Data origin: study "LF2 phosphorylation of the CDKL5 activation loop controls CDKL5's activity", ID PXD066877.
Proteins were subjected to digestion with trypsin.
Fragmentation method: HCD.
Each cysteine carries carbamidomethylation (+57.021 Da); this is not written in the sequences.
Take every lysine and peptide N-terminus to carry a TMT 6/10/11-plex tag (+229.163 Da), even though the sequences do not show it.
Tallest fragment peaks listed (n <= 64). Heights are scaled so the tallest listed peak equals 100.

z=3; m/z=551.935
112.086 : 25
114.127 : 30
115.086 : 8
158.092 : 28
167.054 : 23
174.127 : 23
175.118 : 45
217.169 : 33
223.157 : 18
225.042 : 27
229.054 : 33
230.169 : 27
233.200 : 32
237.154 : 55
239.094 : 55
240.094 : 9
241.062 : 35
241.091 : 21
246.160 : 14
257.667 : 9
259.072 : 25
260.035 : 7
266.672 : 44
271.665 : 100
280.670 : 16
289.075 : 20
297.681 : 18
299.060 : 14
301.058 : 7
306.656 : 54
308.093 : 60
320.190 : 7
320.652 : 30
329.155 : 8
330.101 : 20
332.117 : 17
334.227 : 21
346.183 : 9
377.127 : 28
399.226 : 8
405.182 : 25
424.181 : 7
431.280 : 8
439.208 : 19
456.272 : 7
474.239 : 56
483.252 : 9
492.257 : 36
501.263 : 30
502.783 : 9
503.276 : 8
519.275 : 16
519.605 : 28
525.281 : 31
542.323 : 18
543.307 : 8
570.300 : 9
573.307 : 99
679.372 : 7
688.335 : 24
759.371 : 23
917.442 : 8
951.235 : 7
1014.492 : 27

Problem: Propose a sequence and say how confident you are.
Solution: SRS(ph)PGTADVGANGR
Assignment confidence: 0.99

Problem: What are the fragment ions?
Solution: 175.118: y(1), 346.183: y(3), 474.239: y(5), 573.307: y(6), 688.335: y(7), 759.371: y(8), 917.442: y(10), 1014.492: y(11), 237.154: b(2)^2, 320.652: b(3)^2, 158.092: y(1)-NH3, 329.155: y(3)-NH3, 456.272: b(2)-NH3, 542.323: b(3)-H3PO4, 271.665: b(3)-H3PO4^2, 320.190: b(4)-H3PO4^2, 399.226: b(6)-H3PO4^2, 439.208: b(6)-H2O^2, 492.257: b(8)-H3PO4^2, 570.300: b(10)-H3PO4^2, 519.275: precursor-H3PO4^3, 112.086: imm R-NH3, 230.169: tag ion, 519.605: precursor-H3PO4^3 13C

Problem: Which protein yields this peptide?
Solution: Flagellar associated protein (CHLRE_12g518050v5, A0A2K3D3W4), residues 218 to 231.